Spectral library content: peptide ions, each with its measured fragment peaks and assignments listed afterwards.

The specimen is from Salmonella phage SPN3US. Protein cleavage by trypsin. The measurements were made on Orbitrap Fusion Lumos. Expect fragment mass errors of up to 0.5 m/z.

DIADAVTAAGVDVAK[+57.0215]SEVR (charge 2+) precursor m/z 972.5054
* 129.09 / 4
* 175.17 / 12 "y1"
* 183.15 / 5
* 187.14 / 9
* 201.11 / 54 "a2"
* 227.14 / 7
* 229.17 / 44 "b2"
* 244.15 / 5
* 254.16 / 4
* 255.12 / 8
* 258.07 / 22
* 272.19 / 7 "a3"
* 274.15 / 19 "y2"
* 283.24 / 7
* 286.15 / 10
* 300.12 / 23 "b3"
* 301.24 / 4
* 302.08 / 6
* 311.19 / 5
* 325.20 / 5
* 326.16 / 6
* 328.18 / 5
* 329.17 / 8
* 341.14 / 7
* 343.15 / 9
* 354.21 / 4
* 355.22 / 6
* 357.21 / 12
* 359.26 / 6
* 369.22 / 6
* 371.17 / 12
* 372.33 / 5
* 373.17 / 20
* 383.18 / 7
* 387.21 / 8 "a4"
* 397.12 / 8 "b4-H2O"
* 399.15 / 14
* 400.12 / 5
* 401.16 / 8
* 403.27 / 7 "y3"
* 412.12 / 6
* 414.22 / 6
* 415.15 / 49 "b4"
* 425.26 / 4
* 426.18 / 5
* 440.17 / 13
* 441.17 / 12
* 454.18 / 13
* 458.19 / 32 "a5"
* 468.17 / 13 "b5-H2O"
* 469.08 / 8
* 470.26 / 7
* 472.15 / 18 "y4-H2O"
* 481.02 / 4
* 486.14 / 77 "b5"
* 487.12 / 5 "b5 isotope"
* 490.21 / 20 "y4"
* 511.29 / 5
* 514.20 / 5
* 525.32 / 4
* 529.20 / 8
* 539.32 / 5
* 540.24 / 11
* 543.24 / 4
* 557.24 / 13 "a6"
* 558.69 / 6 "y10 2+"
* 567.23 / 5 "b6-H2O"
* 569.24 / 11
* 585.26 / 23 "b6"
* 587.29 / 5
* 594.28 / 9 "y11 2+"
* 629.85 / 5 "y12 2+"
* 640.24 / 23
* 650.18 / 5
* 658.22 / 9 "a7"
* 668.26 / 12 "b7-H2O"
* 675.32 / 12 "y5"
* 680.28 / 11 "y13 2+"
* 686.28 / 16 "b7"
* 711.23 / 5
* 729.36 / 6
* 739.38 / 11 "b8-H2O"
* 746.34 / 24 "y6"
* 757.27 / 9 "b8"
* 765.45 / 4 "y15 2+"
* 828.36 / 7
* 845.40 / 41 "y7"
* 858.51 / 4 "y17 2+"
* 960.39 / 50 "y8"
* 961.33 / 6 "y8 isotope"
* 963.59 / 5 "p-H2O 2+"
* 1059.47 / 20 "y9"
* 1116.48 / 100 "y10"
* 1117.48 / 13 "y10 isotope"
* 1187.47 / 79 "y11"
* 1188.49 / 11 "y11 isotope"
* 1258.52 / 45 "y12"
* 1359.53 / 57 "y13"
* 1360.44 / 8 "y13 isotope"
* 1458.62 / 7
Confidence in the match: 90%

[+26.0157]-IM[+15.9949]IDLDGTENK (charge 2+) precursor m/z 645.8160
* 110.17 / 8
* 112.12 / 17 "a1"
* 120.15 / 30
* 121.20 / 5
* 126.07 / 5
* 129.16 / 29 "y1-H2O"
* 130.12 / 9
* 136.13 / 7
* 143.14 / 5
* 147.13 / 12 "y1"
* 154.10 / 6
* 155.10 / 5
* 157.08 / 4
* 159.16 / 4
* 167.23 / 6
* 171.14 / 8
* 173.17 / 5
* 175.15 / 15
* 180.13 / 100
* 183.17 / 8
* 185.17 / 8
* 189.12 / 19
* 191.15 / 6
* 195.14 / 35
* 200.12 / 7
* 201.23 / 8
* 209.12 / 5
* 213.22 / 7
* 217.09 / 18
* 218.11 / 6
* 219.13 / 6
* 223.25 / 16
* 226.13 / 15
* 229.20 / 6
* 230.14 / 6
* 231.13 / 5
* 243.17 / 5 "y2-H2O"
* 244.14 / 23 "y2-NH3"
* 258.18 / 5
* 259.12 / 6 "a2"
* 261.17 / 25 "y2"
* 272.20 / 5
* 274.14 / 6
* 287.13 / 68 "b2"
* 288.17 / 7
* 301.16 / 6
* 308.19 / 5
* 337.16 / 5
* 341.14 / 5
* 355.16 / 5
* 372.23 / 11 "a3"
* 373.24 / 5
* 385.19 / 5
* 390.21 / 10 "y3"
* 400.23 / 10 "b3"
* 402.23 / 7
* 404.43 / 8
* 410.23 / 4
* 416.17 / 5
* 451.30 / 13
* 484.22 / 5
* 491.24 / 5 "y4"
* 498.37 / 8
* 499.27 / 6
* 502.25 / 4
* 515.25 / 30 "b4"
* 530.29 / 6 "y5-H2O"
* 536.16 / 4
* 548.27 / 28 "y5"
* 557.29 / 5
* 571.19 / 5
* 599.39 / 7
* 600.36 / 8 "a5"
* 613.66 / 26
* 614.44 / 5
* 628.32 / 10 "b5"
* 631.28 / 5
* 636.72 / 13 "p-H2O 2+"
* 648.30 / 5
* 663.28 / 15 "y6"
* 670.38 / 8
* 671.42 / 8
* 672.34 / 5
* 679.42 / 8
* 736.43 / 5
* 743.33 / 5 "b6"
* 776.32 / 16 "y7"
* 786.48 / 6
* 807.43 / 10
* 808.43 / 15
* 809.45 / 9
* 891.40 / 31 "y8"
* 906.51 / 6
* 907.47 / 6
* 916.44 / 5
* 972.48 / 7
* 973.46 / 13
* 978.47 / 5
* 1004.43 / 40 "y9"
* 1070.50 / 4
Confidence in the match: 85%